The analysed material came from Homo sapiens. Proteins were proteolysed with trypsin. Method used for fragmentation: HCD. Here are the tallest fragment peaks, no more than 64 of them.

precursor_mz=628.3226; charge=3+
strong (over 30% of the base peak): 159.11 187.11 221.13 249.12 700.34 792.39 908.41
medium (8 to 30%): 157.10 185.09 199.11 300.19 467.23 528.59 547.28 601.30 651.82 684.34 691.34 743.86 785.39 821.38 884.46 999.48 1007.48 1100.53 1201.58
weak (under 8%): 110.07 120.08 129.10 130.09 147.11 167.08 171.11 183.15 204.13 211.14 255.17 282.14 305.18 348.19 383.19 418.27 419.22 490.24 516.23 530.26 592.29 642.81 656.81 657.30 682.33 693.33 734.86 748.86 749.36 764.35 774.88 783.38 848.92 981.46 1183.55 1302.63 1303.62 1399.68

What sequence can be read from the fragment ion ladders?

The precursor, m/z 628.3226 with charge state 3+, has neutral mass 1881.946 Da.

For the y series, read from the C-terminus and start from water plus a proton (19.018):
y1 147.11: +128.09 = K
y2 204.13: +57.02 = G
y3 305.18: +101.05 = T
y4 419.22: +114.04 = N
y5 547.28: +128.06 = Q
y6 684.34: +137.06 = H
y7 785.39: +101.05 = T
y? 1100.53: +315.14 = a gap that may be E + W (this step gives no order)
y? 1201.58: +101.05 = T
y? 1302.63: +101.05 = T
y? 1399.68: +97.05 = P
Last y ion to whole peptide (MH+): 483.27 = residues not identified by this step

Reading the b ions from the N-terminus, with a proton (1.007) as the start:
b2 187.11: +186.10 = a gap that may be S + V (this step gives no order)
b3 300.19: +113.08 = L/I

From b 300.19, y 1399.68 and the neutral mass: 184.09 = a gap that may be P + S (this step gives no order)

These singly charged ions give only part of the sequence: {186.10}L{184.09}PTT{315.14}THQNTGK. L is written for L/I.

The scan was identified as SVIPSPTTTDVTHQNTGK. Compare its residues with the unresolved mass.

- SV: calculated 186.100, observed 186.10
- PS: calculated 184.085, observed 184.09
- TDV: calculated 315.143, observed 315.14
The whole peptide comes to 1881.943 Da, against 1881.946 measured.

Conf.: confident, 99%
Identified fragments: 110.07 is imm H, 129.10 is y1-H2O, 130.09 is y1-NH3, 147.11 is y1, 157.10 is PS-CO internal, 159.11 is a2, 167.08 is PS-H2O internal, 171.11 is PT-CO internal, 183.15 is IP-CO internal, 185.09 is PS internal, 187.11 is b2, 199.11 is PT internal, 204.13 is y2, 211.14 is IP internal, 282.14 is PSP internal, 300.19 is b3, 305.18 is y3, 383.19 is PSPT internal, 419.22 is y4, 516.23 is PTTTD internal, 528.59 is y15+++, 530.26 is y5-NH3, 547.28 is y5, 592.29 is y11-H2O++, 601.30 is y11++, 642.81 is y12-H2O++, 651.82 is y12++, 684.34 is y6, 691.34 is y13-H2O++, 700.34 is y13++, 734.86 is y14-H2O++, 743.86 is y14++, 783.38 is y15-H2O++, 785.39 is y7, 792.39 is y15++, 848.92 is y16++, 1100.53 is y10, 1201.58 is y11, 1302.63 is y12, 1399.68 is y13